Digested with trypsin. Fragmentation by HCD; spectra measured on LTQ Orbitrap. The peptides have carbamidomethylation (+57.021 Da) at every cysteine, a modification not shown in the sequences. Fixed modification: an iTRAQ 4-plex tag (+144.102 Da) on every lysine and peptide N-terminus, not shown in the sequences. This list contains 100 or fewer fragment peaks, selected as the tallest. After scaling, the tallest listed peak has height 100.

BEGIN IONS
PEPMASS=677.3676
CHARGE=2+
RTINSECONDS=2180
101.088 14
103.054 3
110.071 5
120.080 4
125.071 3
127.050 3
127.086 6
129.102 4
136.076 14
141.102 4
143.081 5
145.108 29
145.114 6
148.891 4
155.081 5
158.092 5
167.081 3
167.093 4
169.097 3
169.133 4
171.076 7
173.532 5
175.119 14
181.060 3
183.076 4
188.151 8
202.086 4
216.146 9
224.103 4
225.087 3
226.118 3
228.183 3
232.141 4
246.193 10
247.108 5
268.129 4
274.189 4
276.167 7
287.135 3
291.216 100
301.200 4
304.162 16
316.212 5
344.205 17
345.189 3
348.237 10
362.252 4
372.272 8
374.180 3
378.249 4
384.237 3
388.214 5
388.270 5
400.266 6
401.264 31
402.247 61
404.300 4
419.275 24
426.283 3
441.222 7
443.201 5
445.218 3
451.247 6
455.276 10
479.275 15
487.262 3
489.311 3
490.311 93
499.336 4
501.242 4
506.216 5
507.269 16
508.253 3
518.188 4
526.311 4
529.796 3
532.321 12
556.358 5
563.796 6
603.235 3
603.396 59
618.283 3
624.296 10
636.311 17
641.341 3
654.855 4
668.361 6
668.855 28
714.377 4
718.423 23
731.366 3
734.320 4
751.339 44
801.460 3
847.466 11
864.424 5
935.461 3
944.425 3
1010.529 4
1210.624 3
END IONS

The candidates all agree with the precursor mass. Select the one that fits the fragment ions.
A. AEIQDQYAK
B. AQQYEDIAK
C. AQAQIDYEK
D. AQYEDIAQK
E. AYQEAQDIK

Answer D: AQYEDIAQK. The counts of b and y ions that match are 4 for A, 5 for B, 4 for C, 14 for D and 7 for E.

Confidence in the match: firm, 99%
Peaks accounted for:
immonium Y	136.076
tag ion	145.108
a1	188.151
b1	216.146
y1-NH3	274.189
y1	291.216
a2	316.212
b2	344.205
y2-H2O	401.264
y2-NH3	402.247
y2	419.275
a3	479.275
y3	490.311
b3	507.269
y4	603.396
b4	636.311
prec-H2O++	668.361
prec-NH3++	668.855
y5	718.423
b5	751.339
y6	847.466
b6	864.424
b7	935.461
y7	1010.529